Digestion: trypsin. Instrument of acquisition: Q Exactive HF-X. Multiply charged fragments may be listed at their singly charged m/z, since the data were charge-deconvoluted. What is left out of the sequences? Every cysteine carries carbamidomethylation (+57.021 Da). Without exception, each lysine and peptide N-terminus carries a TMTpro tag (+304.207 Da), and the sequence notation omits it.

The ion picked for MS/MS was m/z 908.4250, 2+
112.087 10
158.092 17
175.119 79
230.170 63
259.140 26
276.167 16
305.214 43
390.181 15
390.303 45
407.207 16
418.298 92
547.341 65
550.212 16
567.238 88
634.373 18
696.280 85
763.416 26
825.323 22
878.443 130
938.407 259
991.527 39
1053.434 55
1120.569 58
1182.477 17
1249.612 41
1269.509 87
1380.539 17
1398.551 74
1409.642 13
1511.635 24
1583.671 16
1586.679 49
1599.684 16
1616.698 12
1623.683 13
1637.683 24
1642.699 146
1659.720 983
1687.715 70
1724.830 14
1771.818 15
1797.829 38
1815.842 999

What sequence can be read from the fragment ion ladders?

The neutral mass is 1814.835 Da for the 2+ precursor at m/z 908.4250.

Reading from the C-terminal end, the y series starts at water plus a proton (19.018):
y1 175.119: +156.101 = R
y2 276.167: +101.048 = T
y3 407.207: +131.040 = M
y4 567.238: +160.031 = C(+57.02)
y5 696.280: +129.042 = E
y6 825.323: +129.043 = E
y7 938.407: +113.084 = L/I
y8 1053.434: +115.027 = D
y9 1182.477: +129.043 = E
y10 1269.509: +87.032 = S
y11 1398.551: +129.042 = E
Last y -> MH+ (whole peptide): 417.29 = L/I with the terminal +304.21

b fragments, read from the N-terminus, starting with one proton (1.007):
b1 418.298: +417.291 = L/I with the terminal +304.21
b2 547.341: +129.043 = E
b3 634.373: +87.032 = S
b4 763.416: +129.043 = E
b5 878.443: +115.027 = D
b6 991.527: +113.084 = L/I
b7 1120.569: +129.042 = E
b8 1249.612: +129.043 = E
b9 1409.642: +160.030 = C(+57.02)
MH+ - H2O - last b ion: 388.19 = a stretch of undetermined residues

Answer: the peptide is LESEDLEECMTR, with calculated mass 1814.835 Da. The ladders do not distinguish L from I.

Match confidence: very high
What each peak is: 175.119 y(1) | 276.167 y(2) | 407.207 y(3) | 567.238 y(4) | 696.280 y(5) | 825.323 y(6) | 938.407 y(7) | 1053.434 y(8) | 1182.477 y(9) | 1269.509 y(10) | 1398.551 y(11) | 418.298 b(1) | 547.341 b(2) | 634.373 b(3) | 763.416 b(4) | 878.443 b(5) | 991.527 b(6) | 1120.569 b(7) | 1249.612 b(8) | 1409.642 b(9) | 158.092 y(1)-NH3 | 259.140 y(2)-NH3 | 390.181 y(3)-NH3 | 550.212 y(4)-NH3 | 1380.539 y(11)-H2O | 390.303 a(1) | 1815.842 precursor | 112.087 imm(R-NH3) | 305.214 intact tag